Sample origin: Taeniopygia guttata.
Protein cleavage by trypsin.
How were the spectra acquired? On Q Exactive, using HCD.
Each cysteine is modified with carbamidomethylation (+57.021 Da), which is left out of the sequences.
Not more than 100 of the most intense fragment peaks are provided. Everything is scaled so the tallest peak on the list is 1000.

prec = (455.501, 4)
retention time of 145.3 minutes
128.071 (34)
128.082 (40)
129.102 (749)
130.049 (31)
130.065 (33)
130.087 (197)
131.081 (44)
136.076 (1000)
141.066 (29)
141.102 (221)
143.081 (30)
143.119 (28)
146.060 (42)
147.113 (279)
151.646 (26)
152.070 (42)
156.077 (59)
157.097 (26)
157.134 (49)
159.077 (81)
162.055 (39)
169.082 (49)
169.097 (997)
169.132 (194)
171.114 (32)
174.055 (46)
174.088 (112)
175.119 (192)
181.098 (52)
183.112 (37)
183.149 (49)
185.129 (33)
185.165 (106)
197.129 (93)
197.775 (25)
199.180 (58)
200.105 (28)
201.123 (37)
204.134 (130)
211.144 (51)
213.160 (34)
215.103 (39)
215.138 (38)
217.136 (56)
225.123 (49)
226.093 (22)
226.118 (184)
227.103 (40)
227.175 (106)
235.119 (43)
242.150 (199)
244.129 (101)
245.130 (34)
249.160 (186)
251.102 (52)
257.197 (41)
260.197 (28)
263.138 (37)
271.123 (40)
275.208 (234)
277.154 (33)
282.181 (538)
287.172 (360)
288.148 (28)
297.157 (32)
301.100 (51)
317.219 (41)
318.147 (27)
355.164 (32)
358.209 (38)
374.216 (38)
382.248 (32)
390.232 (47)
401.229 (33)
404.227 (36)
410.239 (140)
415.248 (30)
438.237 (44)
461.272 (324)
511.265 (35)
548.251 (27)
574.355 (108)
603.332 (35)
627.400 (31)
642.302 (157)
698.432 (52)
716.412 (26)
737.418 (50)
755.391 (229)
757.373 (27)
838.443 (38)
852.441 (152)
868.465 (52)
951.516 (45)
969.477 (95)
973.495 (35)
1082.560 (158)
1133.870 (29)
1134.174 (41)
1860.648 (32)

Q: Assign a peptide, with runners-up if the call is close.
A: {"LMRPQEIVDYIADKK": "firm"}

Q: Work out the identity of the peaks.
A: {"y1-H2O": 129.102, "y1-NH3": 130.087, "immonium Y": 136.076, "y1": 147.113, "b3++": 201.123, "a2": 217.136, "b2": 245.130, "y2-H2O": 257.197, "y2": 275.208, "internal PQE": 355.164, "y3": 390.232, "b3": 401.229, "y4": 461.272, "internal RPQE": 511.265, "y5": 574.355, "y6": 737.418, "b6": 755.391, "y7": 852.441, "b7": 868.465, "y8": 951.516, "b9": 1082.560}